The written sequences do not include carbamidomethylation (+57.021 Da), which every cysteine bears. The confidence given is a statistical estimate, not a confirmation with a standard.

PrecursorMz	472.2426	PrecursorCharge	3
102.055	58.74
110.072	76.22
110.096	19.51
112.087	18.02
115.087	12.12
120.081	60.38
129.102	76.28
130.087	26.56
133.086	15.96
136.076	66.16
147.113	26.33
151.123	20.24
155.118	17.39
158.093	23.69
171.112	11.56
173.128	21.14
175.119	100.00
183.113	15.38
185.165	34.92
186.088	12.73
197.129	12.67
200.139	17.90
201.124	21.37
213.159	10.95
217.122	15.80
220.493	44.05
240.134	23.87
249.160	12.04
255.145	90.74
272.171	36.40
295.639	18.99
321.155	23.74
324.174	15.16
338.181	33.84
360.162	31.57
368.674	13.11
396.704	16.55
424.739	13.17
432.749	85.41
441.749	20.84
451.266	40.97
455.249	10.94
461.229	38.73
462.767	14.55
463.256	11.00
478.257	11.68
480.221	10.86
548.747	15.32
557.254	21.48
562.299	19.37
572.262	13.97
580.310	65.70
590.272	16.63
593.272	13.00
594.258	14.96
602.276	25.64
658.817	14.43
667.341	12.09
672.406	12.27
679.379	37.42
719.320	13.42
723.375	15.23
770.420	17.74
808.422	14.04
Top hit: (+26.02)-KWHEEVEIYR (prob. 0.85)
Calculated mass: 1413.7041 Da; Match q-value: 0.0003; Species: Bos taurus; Order not fixed by the main ion series: W2-H3
Labelled peaks: immonium E = 102.055 | immonium H = 110.072 | immonium R-NH3 = 112.087 | immonium Y = 136.076 | b1 = 155.118 | y1-NH3 = 158.093 | y1 = 175.119 | b4-NH3(2+) = 295.639 | y2-NH3 = 321.155 | b2-NH3 = 324.174 | y2 = 338.181 | b5-NH3(2+) = 360.162 | b5(2+) = 368.674 | y3 = 451.266 | b3-NH3 = 461.229 | b3 = 478.257 | y4-H2O = 562.299 | y4 = 580.310 | b4-NH3 = 590.272 | y5 = 679.379 | b5-NH3 = 719.320 | y6 = 808.422

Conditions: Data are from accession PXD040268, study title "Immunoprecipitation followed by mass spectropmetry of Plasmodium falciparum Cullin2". The sample originates from Plasmodium falciparum 3D7. Recorded for this sample: material: asexual blood-stage parasites (saponin-isolated); extract: anti-HA immunoprecipitate. Enzyme: trypsin. Fragmentation by HCD; spectra measured on Q Exactive HF.